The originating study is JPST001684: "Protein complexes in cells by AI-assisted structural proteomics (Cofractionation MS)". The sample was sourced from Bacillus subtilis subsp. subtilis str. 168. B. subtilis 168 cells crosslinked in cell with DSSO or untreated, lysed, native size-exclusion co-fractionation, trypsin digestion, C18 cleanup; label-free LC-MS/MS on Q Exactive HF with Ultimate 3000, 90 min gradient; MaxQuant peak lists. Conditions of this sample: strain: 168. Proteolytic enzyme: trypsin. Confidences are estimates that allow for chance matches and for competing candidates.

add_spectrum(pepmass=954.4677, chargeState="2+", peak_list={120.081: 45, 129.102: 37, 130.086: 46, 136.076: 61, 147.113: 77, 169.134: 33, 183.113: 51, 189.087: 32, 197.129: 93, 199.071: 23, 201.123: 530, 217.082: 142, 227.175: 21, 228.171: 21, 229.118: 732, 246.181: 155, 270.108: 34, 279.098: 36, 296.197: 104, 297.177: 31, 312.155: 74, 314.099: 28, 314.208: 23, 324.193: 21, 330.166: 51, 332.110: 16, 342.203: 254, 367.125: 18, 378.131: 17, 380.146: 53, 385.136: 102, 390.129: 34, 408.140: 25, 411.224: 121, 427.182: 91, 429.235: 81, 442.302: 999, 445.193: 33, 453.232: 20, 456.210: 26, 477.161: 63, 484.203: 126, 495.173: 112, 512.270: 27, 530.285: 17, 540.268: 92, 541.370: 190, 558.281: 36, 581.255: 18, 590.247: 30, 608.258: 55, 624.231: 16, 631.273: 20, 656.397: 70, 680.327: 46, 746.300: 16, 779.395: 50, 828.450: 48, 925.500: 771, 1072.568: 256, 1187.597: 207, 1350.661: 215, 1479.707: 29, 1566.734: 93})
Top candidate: DLLSEYDFPGDDVPVVK
Probability: 99%
Not ruled out: none found
Mods: none
Elemental formula: C87H130N18O30
Calculated mass: 1906.9200 Da
Mass error: +0.4 ppm
Explained intensity: 92%
Backbone bonds with an ion: 13 of 16
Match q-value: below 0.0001
Order not fixed by the main ion series: D1-L2, G10-D11, P14-V15
Peak annotations: 120.08 immonium F | 129.10 y1-H2O | 130.09 y1-NH3 | 136.08 immonium Y | 147.11 y1 | 169.13 int. VP-CO | 189.09 int. SE-CO | 197.13 int. VP | 199.07 int. SE-H2O | 201.12 a2 | 217.08 int. SE | 227.18 int. LL | 228.17 y2-H2O | 229.12 b2 | 246.18 y2 | 270.11 int. PGD | 279.10 int. YD | 296.20 int. VPV | 312.16 int. DVP | 314.21 a3 | 324.19 b3-H2O | 330.17 int. LSE | 342.20 b3 | 380.15 int. SEY | 385.14 int. PGDD | 390.13 int. EYD-H2O | 408.14 int. EYD | 411.22 b4-H2O | 427.18 int. DDVP | 429.24 b4 | 442.30 y4 | 484.20 int. PGDDV | 495.17 int. SEYD | 530.29 a5 | 540.27 b5-H2O | 541.37 y5 | 558.28 b5 | 581.26 int. PGDDVP | 656.40 y6 | 828.45 y8 | 925.50 y9 | 1072.57 y10 | 1187.60 y11 | 1350.66 y12 | 1479.71 y13 | 1566.73 y14